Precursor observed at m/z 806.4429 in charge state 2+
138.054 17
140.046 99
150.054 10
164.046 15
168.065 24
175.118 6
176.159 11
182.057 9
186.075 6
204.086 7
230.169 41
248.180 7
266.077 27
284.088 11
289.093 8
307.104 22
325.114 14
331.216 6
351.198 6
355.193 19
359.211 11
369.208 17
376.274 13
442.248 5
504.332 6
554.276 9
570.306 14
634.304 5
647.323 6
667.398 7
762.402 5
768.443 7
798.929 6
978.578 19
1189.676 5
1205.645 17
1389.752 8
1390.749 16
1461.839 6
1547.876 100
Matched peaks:
230.169: cleaved tag
331.216: a1
359.211: b1
376.274: y1
442.248: b2-CH4SO
504.332: y2
570.306: b3-CH4SO
634.304: b3
667.398: y3
768.443: y4
978.578: y6
1189.676: y8-CH4SO
Matches:
* (+229.16)-EM(+15.99)QPLTYQK(+229.16) [fairly confident, 90%]
Molecular formula: C66[13C]8H120N14[15N]2O21S
Calculated monoisotopic mass: 1610.8744 Da
Precursor error: -1.9 ppm
Explained intensity: 22%
Backbone bonds with an ion: 6 of 8
Species: Nematostella vectensis
Order not shown by the fragments: M2-Q3, P4-L5

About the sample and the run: The sample is from Nematostella vectensis. Recorded for this sample: material: decellularized mesoglea (extracellular matrix). Cleaved with trypsin. Acquisition was done on Q Exactive.